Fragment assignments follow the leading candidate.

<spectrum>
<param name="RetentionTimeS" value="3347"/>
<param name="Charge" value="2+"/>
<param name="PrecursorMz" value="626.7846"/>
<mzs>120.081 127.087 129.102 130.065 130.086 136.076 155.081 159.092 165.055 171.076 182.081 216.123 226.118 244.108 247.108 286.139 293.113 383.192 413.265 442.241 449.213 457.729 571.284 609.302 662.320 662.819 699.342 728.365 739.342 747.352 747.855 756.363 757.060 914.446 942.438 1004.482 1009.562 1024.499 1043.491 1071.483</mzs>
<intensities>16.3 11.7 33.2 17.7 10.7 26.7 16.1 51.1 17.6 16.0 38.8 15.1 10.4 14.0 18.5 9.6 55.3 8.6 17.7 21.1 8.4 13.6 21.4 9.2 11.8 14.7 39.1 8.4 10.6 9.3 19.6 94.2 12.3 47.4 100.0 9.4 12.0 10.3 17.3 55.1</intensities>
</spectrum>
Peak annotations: 182.08 y1 +Y; 442.24 b4; 571.28 b5 +E; 699.34 b6 +Q; 756.36 b7 +G; 942.44 b8 +W; 1071.48 b9 +E; 293.11 y2-H2O; 739.34 b7-NH3; 728.37 a7; 914.45 a8; 1043.49 a9; 244.11 int. GW; 286.14 int. AVD; 136.08 imm. Y; 159.09 imm. W
Leading candidate: RAVDEQGWEY (almost certain)
PTMs: none; Elemental formula: C55H77N15O19; Calculated mass: 1251.5520 Da; Explained intensity: 64%; Backbone bonds with an ion: 6 of 9; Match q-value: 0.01; Observed mass: 1251.555 Da

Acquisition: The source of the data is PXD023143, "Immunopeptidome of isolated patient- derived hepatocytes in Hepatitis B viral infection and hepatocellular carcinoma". In terms of species, the sample is from Homo sapiens. The sample: extract: HLA-I bound peptides (immunoprecipitation). Digestion: none; peptides measured without protease treatment. Instrument: Orbitrap Fusion Lumos; fragmentation: HCD.